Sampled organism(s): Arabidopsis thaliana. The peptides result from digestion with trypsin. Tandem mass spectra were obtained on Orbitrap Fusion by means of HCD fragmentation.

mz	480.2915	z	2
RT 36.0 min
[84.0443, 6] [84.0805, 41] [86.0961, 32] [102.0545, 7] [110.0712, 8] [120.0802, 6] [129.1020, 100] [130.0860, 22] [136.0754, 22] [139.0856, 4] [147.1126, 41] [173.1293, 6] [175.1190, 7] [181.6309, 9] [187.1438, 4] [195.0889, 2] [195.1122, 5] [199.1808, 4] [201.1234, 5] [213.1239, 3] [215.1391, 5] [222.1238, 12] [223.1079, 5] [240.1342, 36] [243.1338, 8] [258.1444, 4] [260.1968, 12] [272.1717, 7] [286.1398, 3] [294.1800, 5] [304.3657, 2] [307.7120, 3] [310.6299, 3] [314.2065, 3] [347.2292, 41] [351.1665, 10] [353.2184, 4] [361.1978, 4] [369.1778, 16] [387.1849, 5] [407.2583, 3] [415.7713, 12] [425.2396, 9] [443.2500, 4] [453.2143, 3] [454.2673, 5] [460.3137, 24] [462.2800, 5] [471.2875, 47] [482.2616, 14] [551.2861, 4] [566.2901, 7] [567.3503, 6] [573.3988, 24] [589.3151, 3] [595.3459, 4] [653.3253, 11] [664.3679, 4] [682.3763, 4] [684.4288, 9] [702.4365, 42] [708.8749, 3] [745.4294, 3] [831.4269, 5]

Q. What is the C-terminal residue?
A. K = lysine.

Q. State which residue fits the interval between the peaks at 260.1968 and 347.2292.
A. The gap amounts to 87.0324; the matching residue is serine (S) at residue mass 87.0320.

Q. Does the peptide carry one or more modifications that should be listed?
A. No, there is none to report.

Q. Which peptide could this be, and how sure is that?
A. EKELISLK
Certainty: 99%

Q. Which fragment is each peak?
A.
y1	147.1126
y2	260.1968
y3	347.2292
y4	460.3137
y5	573.3988
y6	702.4365
y7++	415.7713
b2	258.1444
b3	387.1849
y1-H2O	129.1020
y1-NH3	130.0860
y6-H2O	684.4288
y7-NH3++	407.2583
b2-H2O	240.1342
b3-H2O	369.1778
b4-H2O	482.2616
b5-H2O	595.3459
b6-H2O	682.3763
a1	102.0545
parent-H2O++	471.2875
internal IS-CO	173.1293
internal IS	201.1234
internal EL-CO	215.1391
internal EL	243.1338
internal LIS	314.2065
internal ELIS	443.2500
imm E-H2O	84.0443
imm K-NH3	84.0805
imm L/I	86.0961

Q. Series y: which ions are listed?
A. y1, y2, y3, y4, y5, y6 and y7.

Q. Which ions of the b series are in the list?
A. b2 and b3.

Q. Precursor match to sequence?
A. Error -1.5 ppm vs. calculated m/z 480.2922.